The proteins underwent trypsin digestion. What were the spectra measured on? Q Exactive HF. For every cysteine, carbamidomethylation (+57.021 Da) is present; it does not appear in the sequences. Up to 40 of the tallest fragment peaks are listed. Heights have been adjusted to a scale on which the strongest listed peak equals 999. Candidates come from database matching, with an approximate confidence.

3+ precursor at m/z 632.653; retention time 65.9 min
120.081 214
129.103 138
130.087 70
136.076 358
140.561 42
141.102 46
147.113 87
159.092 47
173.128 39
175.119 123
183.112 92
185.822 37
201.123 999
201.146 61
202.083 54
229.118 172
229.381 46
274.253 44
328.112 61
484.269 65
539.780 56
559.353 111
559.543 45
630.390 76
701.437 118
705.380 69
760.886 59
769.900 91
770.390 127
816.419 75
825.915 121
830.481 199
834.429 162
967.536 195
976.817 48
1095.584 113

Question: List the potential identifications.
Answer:
#1 DLEESNIQHEAALASLR | firm, 99%

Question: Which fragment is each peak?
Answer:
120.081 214 ?
129.103 138 ?
130.087 70 ?
136.076 358 ?
140.561 42 ?
141.102 46 ?
147.113 87 ?
159.092 47 ?
173.128 39 ?
175.119 123 y1
183.112 92 ?
185.822 37 ?
201.123 999 a2
201.146 61 ?
202.083 54 SN internal
229.118 172 b2
229.381 46 ?
274.253 44 ?
328.112 61 ?
484.269 65 y9^2
539.780 56 y10-17^2
559.353 111 y5
559.543 45 ?
630.390 76 y6
701.437 118 y7
705.380 69 y13^2
760.886 59 y14-18^2
769.900 91 y14^2
770.390 127 ?
816.419 75 ?
825.915 121 y15-17^2
830.481 199 y8
834.429 162 y15^2
967.536 195 y9
976.817 48 ?
1095.584 113 y10

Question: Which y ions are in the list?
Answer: y1, y5, y6, y7, y8, y9, y10, y13, y14 and y15.